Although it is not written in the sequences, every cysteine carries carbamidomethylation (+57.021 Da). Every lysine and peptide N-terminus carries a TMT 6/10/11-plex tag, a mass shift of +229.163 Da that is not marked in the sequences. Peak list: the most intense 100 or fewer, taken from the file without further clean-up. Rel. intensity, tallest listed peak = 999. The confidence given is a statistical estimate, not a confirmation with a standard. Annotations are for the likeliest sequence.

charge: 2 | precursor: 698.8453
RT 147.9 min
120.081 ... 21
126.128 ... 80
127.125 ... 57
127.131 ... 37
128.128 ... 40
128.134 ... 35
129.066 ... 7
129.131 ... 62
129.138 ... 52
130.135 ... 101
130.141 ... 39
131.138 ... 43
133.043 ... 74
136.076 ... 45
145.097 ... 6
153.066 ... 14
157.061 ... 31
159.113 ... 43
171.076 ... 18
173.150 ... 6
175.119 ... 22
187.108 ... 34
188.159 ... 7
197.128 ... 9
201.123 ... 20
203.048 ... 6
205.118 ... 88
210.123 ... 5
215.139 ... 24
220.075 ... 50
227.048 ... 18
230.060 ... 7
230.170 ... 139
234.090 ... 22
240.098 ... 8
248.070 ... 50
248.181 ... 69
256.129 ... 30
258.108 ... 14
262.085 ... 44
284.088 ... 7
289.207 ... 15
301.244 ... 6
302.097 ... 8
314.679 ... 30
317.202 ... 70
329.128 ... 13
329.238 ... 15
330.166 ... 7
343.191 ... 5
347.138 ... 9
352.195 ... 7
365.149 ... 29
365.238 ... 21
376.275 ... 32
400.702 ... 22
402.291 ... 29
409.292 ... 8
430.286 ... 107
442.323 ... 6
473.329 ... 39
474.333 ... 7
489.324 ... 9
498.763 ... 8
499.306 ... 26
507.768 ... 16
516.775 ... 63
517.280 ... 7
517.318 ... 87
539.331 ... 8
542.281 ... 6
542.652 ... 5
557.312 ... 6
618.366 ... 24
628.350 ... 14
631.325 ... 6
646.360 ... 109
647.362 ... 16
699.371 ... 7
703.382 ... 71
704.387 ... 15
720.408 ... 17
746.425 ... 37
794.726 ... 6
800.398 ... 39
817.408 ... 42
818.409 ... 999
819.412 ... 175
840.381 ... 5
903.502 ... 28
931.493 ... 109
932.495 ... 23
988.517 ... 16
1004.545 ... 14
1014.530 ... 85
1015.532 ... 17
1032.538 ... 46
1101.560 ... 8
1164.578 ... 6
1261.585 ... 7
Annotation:
- y2, 205.118
- y3, 365.149
- b1, 317.202
- b2, 430.286
- b3, 517.318
- b4, 646.360
- b5, 703.382
- b6, 818.409
- b7, 931.493
- b8, 1032.538
- y2-H2O, 187.108
- y3-H2O, 347.138
- b3-H2O, 499.306
- b4-H2O, 628.350
- b6-H2O, 800.398
- b8-H2O, 1014.530
- b10-H2O, 1261.585
- a1, 289.207
- a2, 402.291
- a3, 489.324
- a4, 618.366
- a7, 903.502
- a8, 1004.545
- int. IT-H2O, 197.128
- int. LS, 201.123
- int. IT, 215.139
- int. CS-CO, 220.075
- int. CS-H2O, 230.060
- int. TC-CO, 234.090
- int. CS, 248.070
- int. TC, 262.085
- int. EGD-H2O, 284.088
- int. EGD, 302.097
- int. LSE, 330.166
- imm. C(cam), 133.043
- tag ion, 230.170
- tag reporter, 126.128
- tag reporter, 127.125
- tag reporter, 127.131
- tag reporter, 128.128
- tag reporter, 128.134
- tag reporter, 129.131
- tag reporter, 129.138
- tag reporter, 130.135
- tag reporter, 130.141
- tag reporter, 131.138
- b4 iso1, 647.362
- b5 iso1, 704.387
- b6 iso1, 819.412
- b7 iso1, 932.495
- b8-H2O iso1, 1015.532
Putative peptide: SLSEGDITCSV (99%)
Modified residues: only the fixed ones
Chemical formula: C54[13C]4H98N13[15N]O23S
Matched intensity: 80%
Backbone bonds with an ion: 9 of 10
Protein: Mucin-5AC (MUC5AC, P98088)
Measured neutral mass: 1395.676 Da
Termini: one end was not made by the enzyme

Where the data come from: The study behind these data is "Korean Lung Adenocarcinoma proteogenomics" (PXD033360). The sample was prepared from Homo sapiens. Recorded for this sample: material: lung tissue; clinical group: never-smoker lung adenocarcinoma without EGFR or ALK alteration; extract: tryptic peptides, high-pH reversed-phase fraction, global proteome; fraction: 18. The digestion used trypsin. Data were collected with HCD fragmentation on Q Exactive.